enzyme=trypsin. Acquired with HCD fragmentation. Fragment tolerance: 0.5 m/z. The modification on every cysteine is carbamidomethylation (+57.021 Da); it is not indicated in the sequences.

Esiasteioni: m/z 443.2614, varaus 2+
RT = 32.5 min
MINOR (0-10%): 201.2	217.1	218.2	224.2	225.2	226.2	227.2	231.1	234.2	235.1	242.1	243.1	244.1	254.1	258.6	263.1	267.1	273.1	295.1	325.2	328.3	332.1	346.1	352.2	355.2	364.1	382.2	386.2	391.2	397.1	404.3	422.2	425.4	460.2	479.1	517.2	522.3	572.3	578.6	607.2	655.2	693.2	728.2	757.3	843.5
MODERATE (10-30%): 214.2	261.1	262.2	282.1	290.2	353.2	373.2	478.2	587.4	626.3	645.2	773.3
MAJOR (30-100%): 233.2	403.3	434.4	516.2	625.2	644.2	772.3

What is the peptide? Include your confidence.
QIGAILDR
How sure: very strong

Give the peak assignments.
y2 (290.2), y3 (403.3), y4 (516.2), y5 (587.4), y6 (644.2), b2 (242.1), y2-NH3 (273.1), y3-NH3 (386.2), b2-H2O (224.2), b3-NH3 (282.1), b4-H2O (352.2), b4-NH3 (353.2), a2 (214.2), precursor-H2O++ (434.4), y3 iso1 (404.3), y4 iso1 (517.2), y6 iso1 (645.2)

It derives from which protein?
Glutamate synthase [NADPH] large chain (gltA, P39812), residues 359 to 366.

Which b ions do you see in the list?
b2.